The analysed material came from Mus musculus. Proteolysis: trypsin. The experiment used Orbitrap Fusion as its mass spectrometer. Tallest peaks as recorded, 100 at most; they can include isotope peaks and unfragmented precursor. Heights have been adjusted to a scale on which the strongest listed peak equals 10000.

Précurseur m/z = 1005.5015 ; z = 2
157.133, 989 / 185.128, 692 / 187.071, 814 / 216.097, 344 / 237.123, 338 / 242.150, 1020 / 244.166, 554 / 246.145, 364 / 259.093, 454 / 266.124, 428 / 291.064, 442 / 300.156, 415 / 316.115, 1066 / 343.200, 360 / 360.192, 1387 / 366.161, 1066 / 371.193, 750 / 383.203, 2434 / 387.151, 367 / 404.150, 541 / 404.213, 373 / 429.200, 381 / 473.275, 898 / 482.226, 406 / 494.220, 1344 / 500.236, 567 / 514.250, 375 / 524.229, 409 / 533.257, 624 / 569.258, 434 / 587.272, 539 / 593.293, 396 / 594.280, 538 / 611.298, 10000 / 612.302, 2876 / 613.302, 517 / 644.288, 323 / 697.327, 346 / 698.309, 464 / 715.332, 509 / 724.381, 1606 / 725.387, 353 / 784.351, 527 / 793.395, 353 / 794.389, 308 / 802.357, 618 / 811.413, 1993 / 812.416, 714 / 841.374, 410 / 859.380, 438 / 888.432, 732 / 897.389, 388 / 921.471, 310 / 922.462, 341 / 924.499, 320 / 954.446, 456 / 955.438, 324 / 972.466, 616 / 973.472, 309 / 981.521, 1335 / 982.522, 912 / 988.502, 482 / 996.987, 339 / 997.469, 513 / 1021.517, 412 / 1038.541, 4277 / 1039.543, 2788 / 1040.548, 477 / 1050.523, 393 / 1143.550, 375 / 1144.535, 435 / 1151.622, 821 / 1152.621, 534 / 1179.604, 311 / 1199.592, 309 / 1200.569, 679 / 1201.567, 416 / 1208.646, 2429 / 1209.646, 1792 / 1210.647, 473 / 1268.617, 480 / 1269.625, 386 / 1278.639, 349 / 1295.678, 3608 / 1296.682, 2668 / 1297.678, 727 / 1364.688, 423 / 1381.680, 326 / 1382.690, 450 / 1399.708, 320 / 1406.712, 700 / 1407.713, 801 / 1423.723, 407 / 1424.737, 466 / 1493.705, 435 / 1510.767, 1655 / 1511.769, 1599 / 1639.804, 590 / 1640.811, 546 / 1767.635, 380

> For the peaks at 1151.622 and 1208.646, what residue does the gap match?
The gap comes to 57.024. The residue that fits is glycine (G), residue mass 57.021.

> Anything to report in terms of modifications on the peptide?
No.

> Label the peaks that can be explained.
246.145 = y2 +QV | 383.203 = y3 +H | 514.250 = y4 +M | 611.298 = y5 +P | 724.381 = y6 +L | 811.413 = y7 +S | 924.499 = y8 +L | 981.521 = y9 +G | 1038.541 = y10 +G | 1151.622 = y11 +L | 1208.646 = y12 +G | 1295.678 = y13 +S | 1510.767 = y15 +SQ | 1639.804 = y16 +E | 185.128 = b2 +AL | 242.150 = b3 +G | 371.193 = b4 +E | 500.236 = b5 +E | 587.272 = b6 +S | 715.332 = b7 +Q | 802.357 = b8 +S | 859.380 = b9 +G | 972.466 = b10 +L | 1199.592 = b13 +GGL | 1399.708 = b15 +SL | 793.395 = y7-H2O | 1021.517 = y10-NH3 | 1406.712 = y14-NH3 | 482.226 = b5-H2O | 569.258 = b6-H2O | 784.351 = b8-H2O | 841.374 = b9-H2O | 954.446 = b10-H2O | 955.438 = b10-NH3 | 1268.617 = b14-H2O | 1382.690 = b15-NH3 | 157.133 = a2 | 343.200 = a4 | 996.987 = parent-NH3++ | 187.071 = int GE | 216.097 = int SQ | 259.093 = int EE | 266.124 = int HQ | 300.156 = int LGE | 316.115 = int GEE | 366.161 = int PMH | 429.200 = int LGEE | 494.220 = int PMHQ | 612.302 = y5 M+1 | 613.302 = y5 M+2 | 725.387 = y6 M+1 | 794.389 = y7-H2O M+1 | 812.416 = y7 M+1 | 973.472 = b10 M+1 | 982.522 = y9 M+1 | 1039.543 = y10 M+1 | 1040.548 = y10 M+2 | 1152.621 = y11 M+1 | 1209.646 = y12 M+1 | 1210.647 = y12 M+2 | 1269.625 = b14-H2O M+1 | 1296.682 = y13 M+1 | 1297.678 = y13 M+2 | 1407.713 = y14-NH3 M+1 | 1511.769 = y15 M+1 | 1640.811 = y16 M+1

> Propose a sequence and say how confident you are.
ALGEESQSGLGGLSLPMHQV
Probability: 99%

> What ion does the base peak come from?
m/z: 611.298 | Ion: y5 | Description: the last 5 residues (PMHQV), charge 1+

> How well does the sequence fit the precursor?
The computed m/z is 1005.5017; the error is therefore -0.2 ppm.